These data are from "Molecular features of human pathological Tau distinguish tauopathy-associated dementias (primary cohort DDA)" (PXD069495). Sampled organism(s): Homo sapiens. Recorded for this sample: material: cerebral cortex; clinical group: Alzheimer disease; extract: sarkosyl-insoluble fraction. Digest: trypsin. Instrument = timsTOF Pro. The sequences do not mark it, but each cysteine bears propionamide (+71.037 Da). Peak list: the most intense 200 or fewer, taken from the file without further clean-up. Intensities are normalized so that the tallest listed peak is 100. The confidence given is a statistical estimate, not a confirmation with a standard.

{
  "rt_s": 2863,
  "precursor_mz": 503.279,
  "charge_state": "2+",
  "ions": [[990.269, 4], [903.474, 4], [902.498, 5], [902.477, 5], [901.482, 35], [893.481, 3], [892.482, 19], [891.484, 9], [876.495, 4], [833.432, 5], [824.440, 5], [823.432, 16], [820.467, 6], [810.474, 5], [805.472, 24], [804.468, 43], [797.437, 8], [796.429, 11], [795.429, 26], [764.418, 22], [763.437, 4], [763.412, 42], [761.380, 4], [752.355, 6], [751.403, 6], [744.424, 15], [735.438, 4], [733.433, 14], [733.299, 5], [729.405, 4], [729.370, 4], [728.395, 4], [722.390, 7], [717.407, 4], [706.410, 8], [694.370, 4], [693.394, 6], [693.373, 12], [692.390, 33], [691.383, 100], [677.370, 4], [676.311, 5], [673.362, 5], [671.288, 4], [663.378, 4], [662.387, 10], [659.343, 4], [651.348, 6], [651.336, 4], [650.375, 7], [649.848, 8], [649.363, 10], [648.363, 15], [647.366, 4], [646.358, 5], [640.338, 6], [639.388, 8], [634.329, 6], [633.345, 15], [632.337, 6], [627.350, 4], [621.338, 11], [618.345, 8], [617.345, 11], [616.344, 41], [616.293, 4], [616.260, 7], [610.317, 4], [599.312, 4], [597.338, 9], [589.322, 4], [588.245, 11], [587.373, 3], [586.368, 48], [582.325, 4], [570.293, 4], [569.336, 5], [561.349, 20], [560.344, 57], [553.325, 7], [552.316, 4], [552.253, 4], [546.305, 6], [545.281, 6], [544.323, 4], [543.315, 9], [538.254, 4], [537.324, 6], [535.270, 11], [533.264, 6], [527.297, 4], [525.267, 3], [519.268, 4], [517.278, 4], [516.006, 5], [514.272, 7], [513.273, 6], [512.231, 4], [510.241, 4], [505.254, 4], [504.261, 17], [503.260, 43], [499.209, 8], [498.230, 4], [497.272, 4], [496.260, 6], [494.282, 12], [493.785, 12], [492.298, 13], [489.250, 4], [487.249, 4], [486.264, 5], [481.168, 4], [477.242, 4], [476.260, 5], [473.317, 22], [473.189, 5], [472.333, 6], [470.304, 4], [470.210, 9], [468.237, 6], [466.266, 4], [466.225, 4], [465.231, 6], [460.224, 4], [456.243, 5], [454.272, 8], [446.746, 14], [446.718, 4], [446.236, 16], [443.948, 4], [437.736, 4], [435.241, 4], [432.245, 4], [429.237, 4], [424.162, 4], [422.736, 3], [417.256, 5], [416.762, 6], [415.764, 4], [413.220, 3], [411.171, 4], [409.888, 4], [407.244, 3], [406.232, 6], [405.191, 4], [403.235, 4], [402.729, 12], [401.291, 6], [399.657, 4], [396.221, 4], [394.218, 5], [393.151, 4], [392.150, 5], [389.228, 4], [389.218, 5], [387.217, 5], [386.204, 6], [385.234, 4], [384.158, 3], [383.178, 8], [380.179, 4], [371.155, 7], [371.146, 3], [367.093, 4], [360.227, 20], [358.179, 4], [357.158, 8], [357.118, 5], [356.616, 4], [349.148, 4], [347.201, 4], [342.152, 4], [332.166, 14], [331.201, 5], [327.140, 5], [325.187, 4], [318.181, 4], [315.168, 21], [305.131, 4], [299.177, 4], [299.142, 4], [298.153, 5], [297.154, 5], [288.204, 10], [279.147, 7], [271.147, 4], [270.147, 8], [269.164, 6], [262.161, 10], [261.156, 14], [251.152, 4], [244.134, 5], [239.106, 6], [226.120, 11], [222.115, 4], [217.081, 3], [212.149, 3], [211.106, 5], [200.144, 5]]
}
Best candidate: NSLMSLVNK
Match probability: 99%
PTMs: none
Elemental formula: C42H76N12O14S
Calculated monoisotopic mass: 1004.5325 Da
Matched intensity: 24%
From protein: 26S proteasome non-ATPase regulatory subunit 12 (PSMD12, O00232)
Species: Homo sapiens
Measured neutral mass: 1004.543 Da
Residues the ladder does not order: N1-S2, N8-K9
Fragment ions: y2-NH3 244.134, y2 261.156, b3-H2O 297.154, b3 315.168, internal SLM 332.166, y3 360.227, y7-NH3²⁺ 394.218, y8-NH3²⁺ 437.736, y4 473.317, y5-NH3 543.315, y5 560.344, y5 13C 561.349, y6-H2O 673.362, y6 691.383, y6 13C 692.390, y6 13C2 693.394, y7 804.468, y7 13C 805.472